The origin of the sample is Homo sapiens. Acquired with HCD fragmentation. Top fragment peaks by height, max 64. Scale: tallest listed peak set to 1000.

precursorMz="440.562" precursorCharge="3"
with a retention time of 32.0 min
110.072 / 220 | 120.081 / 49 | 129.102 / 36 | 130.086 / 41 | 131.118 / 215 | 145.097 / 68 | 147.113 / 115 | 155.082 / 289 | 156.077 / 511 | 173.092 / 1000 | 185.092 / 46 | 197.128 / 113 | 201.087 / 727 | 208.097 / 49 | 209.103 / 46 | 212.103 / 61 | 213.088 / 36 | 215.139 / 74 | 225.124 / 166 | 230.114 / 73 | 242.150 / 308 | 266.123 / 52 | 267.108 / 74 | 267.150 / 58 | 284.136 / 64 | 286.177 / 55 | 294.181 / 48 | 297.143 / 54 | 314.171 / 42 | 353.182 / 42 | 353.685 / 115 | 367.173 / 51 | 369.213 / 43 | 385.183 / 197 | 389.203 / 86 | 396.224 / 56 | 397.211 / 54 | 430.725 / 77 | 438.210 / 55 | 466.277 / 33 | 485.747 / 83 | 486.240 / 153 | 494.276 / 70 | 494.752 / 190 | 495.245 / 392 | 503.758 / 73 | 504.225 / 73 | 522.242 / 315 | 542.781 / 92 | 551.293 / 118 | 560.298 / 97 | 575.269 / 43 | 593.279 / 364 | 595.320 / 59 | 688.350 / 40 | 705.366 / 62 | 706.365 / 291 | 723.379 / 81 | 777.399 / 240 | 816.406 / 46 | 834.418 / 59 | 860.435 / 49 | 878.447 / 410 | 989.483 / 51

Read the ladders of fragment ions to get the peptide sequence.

The neutral mass is 1318.664 Da for the 3+ precursor at m/z 440.562.

Start at 19.018 (water plus a proton) and follow the y series from the C-terminus:
y1 156.077: +137.059 = H
y2 284.136: +128.059 = Q
y3 385.183: +101.047 = T
y4 522.242: +137.059 = H
y5 593.279: +71.037 = A
y6 706.365: +113.086 = L/I
y7 777.399: +71.034 = A
y8 878.447: +101.048 = T
From the final y ion to the whole peptide (MH+): 441.22 = an unresolved gap

b ladder from the N-terminus, baseline proton = 1.007:
b2 201.087: +200.080 = a gap that could be A + E
b3 314.171: +113.084 = L/I

Joining the ladders at b 314.171 and y 878.447: 128.06 = Q

Combined: <200.080>LQTALAHTQH. These steps give only the mass of each gap. L stands for leucine or isoleucine, which have the same mass.

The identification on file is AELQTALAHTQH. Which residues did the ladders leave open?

Gap 200.080 -> AE (200.080)
Its calculated mass is 1318.663 Da, and the precursor gives 1318.664.

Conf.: near certain
Annotation: [(110.072, "imm. H"), (156.077, "y1"), (173.092, "a2"), (201.087, "b2"), (209.103, "AH internal"), (212.103, "QT-H2O internal"), (230.114, "QT internal"), (242.150, "LQ internal"), (266.123, "y2-H2O"), (267.108, "y2-NH3"), (284.136, "y2"), (286.177, "a3"), (297.143, "y5^2"), (314.171, "b3"), (353.685, "y6^2"), (367.173, "y3-H2O"), (385.183, "y3"), (389.203, "y7^2"), (430.725, "y8-H2O^2"), (438.210, "AHTQ internal"), (494.752, "y9-H2O^2"), (495.245, "y9-NH3^2"), (503.758, "y9^2"), (522.242, "y4"), (551.293, "y10-H2O^2"), (560.298, "y10^2"), (575.269, "y5-H2O"), (593.279, "y5"), (688.350, "y6-H2O"), (706.365, "y6"), (777.399, "y7"), (860.435, "y8-H2O"), (878.447, "y8"), (989.483, "y9-NH3")]